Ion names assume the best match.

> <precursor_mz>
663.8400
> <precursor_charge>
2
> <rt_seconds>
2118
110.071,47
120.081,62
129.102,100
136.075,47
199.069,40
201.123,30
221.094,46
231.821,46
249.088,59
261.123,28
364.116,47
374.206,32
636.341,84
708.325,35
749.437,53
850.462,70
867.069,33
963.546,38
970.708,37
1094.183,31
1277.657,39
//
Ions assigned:
| m/z | ion |
|---|---|
| 636.341 | y5 |
| 749.437 | y6 |
| 850.462 | y7 |
| 963.546 | y8 |
| 249.088 | b2 |
| 364.116 | b3 |
| 221.094 | a2 |
| 201.123 | internal-LS |
| 120.081 | F immonium |
Ranking:
#1 M[+15.9949]TDLTLSRVQF	firm, 99%
Monoisotopic mass: 1325.6649 Da
Matched intensity: 49%
Backbone bonds with an ion: 5 of 10
Source protein: CREB-regulated transcription coactivator 3 (CRTC3, Q6UUV7)
Position in protein: 37-47
Organism: Homo sapiens
Precursor neutral mass: 1325.665 Da
Order not fixed by the main ion series: M1-T2, S7-F11

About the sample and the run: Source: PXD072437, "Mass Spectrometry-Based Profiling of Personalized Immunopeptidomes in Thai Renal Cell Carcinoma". Taxon: Homo sapiens. The sample: material: kidney tumour tissue; clinical group: renal cell carcinoma; extract: HLA class I immunopeptides (W6/32 immunoprecipitation); fraction: 6. Proteolytic digestion was not part of the sample preparation. Mass spectrometer used: Q Exactive HF.